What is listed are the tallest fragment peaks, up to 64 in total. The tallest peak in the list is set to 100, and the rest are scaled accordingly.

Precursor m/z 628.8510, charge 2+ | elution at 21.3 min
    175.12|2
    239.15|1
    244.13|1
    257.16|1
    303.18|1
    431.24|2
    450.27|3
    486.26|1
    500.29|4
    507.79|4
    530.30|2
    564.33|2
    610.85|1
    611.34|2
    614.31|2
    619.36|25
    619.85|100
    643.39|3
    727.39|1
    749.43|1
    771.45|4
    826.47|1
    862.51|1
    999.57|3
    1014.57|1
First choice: ELDKQLVQQR [very high]
Modified residues: none; Elemental formula: C53H93N17O18; Monoisotopic mass: 1255.6884 Da; Mass error: -0.8 ppm; Stretches of unproven order: none
Matched peaks: 175.12 y1, 303.18 y2, 431.24 y3, 530.30 y4, 643.39 y5, 771.45 y6, 450.27 y7++, 1014.57 y8, 507.79 y8++, 564.33 y9++, 486.26 b4, 614.31 b5, 826.47 b7, 619.85 precursor-H2O++, 244.13 internal DK, 257.16 internal KQ

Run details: Sample details: run type: standard. Fragmented by HCD. The sample consists of synthetic peptides.